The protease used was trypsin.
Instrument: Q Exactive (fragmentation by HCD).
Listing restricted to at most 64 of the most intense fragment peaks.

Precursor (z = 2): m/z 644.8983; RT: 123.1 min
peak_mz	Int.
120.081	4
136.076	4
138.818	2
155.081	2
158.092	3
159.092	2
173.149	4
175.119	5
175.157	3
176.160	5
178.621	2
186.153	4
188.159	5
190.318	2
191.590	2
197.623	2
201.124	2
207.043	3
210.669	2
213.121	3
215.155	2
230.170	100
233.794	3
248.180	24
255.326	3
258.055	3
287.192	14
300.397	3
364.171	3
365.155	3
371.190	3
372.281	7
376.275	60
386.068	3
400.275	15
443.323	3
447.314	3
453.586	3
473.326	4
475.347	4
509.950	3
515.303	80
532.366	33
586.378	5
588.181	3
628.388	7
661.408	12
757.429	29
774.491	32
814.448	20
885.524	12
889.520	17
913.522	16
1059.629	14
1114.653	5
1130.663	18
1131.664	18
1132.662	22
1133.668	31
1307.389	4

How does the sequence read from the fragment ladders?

The precursor has m/z 644.8983 and charge 2+, which gives a neutral mass of 1287.782 Da.

Reading from the C-terminal end, the y series starts at water plus a proton (19.018):
y1 376.275: +357.257 = K(+229.16)
y2 475.347: +99.072 = V
y3 532.366: +57.019 = G
y4 661.408: +129.042 = E
y5 774.491: +113.083 = L/I
y6 889.520: +115.029 = D
Last y ion to whole peptide (MH+): 399.27 = a gap that could be A + V, or G + L/I, after taking off the terminal +229.16

b ladder from the N-terminus, baseline proton = 1.007:
b1 287.192: +286.185 = G with the terminal +229.16
b2 400.275: +113.083 = L/I
b3 515.303: +115.028 = D
b4 628.388: +113.085 = L/I
b5 757.429: +129.041 = E
b6 814.448: +57.019 = G
b7 913.522: +99.074 = V
The whole peptide (MH+ - H2O) lies 357.26 above the last b ion, matching K(+229.16)

Peptide: (+229.16)-GLDIEGVK(+229.16) | calculated mass: 1287.780 Da. Caveat: nothing in these steps tells L from I.

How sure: almost certain, 99%
Peak assignments: [(230.17, "cleaved tag"), (287.19, "b1+"), (372.28, "a2+"), (376.28, "y1+"), (400.28, "b2+"), (475.35, "y2+"), (515.30, "b3+"), (532.37, "y3+"), (628.39, "b4+"), (661.41, "y4+"), (757.43, "b5+"), (774.49, "y5+"), (814.45, "b6+"), (885.52, "a7+"), (889.52, "y6+"), (913.52, "b7+")]